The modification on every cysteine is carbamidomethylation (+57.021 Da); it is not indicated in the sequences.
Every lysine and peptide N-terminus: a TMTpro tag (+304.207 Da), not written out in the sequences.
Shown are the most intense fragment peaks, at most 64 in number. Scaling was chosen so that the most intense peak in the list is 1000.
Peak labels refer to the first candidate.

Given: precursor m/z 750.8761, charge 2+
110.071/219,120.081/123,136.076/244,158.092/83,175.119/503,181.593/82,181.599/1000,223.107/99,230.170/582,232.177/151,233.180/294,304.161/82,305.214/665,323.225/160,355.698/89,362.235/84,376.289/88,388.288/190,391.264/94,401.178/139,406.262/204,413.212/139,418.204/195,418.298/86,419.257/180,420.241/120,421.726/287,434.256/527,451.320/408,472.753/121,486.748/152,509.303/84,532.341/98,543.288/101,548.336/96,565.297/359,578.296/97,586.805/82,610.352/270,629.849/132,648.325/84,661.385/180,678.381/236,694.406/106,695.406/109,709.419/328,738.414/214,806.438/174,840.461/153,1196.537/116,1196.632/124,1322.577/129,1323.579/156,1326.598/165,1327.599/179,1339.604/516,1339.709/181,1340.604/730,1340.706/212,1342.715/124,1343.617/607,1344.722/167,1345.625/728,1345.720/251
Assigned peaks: 120.081 is imm(F), 158.092 is y1-NH3, 175.119 is y1, 304.161 is y2, 305.214 is tag ion, 362.235 is b1, 401.178 is y3-NH3, 418.204 is y3, 509.303 is b2, 610.352 is b3, 709.419 is b4, 840.461 is b5
Match: GFTVMNENER (strong, 90%)
Formula: C57[13C]7H102N16[15N]2O21S | Monoisotopic mass: 1499.7363 Da | Precursor error: +0.9 ppm | Explained intensity: 18% | Organism: Mus musculus

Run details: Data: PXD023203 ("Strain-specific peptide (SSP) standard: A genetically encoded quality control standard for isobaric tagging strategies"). Source species: Mus musculus. Conditions of this sample: material: liver; mixed channels: liver from 8 mouse strains (129S1/SvImJ, A/J, C57BL/6J, CAST/EiJ, NOD/ShiLtJ, NZO/HlLtJ, PWK/PhJ, WSB/EiJ). The proteins underwent trypsin digestion. Instrument and fragmentation method: Orbitrap Eclipse, HCD.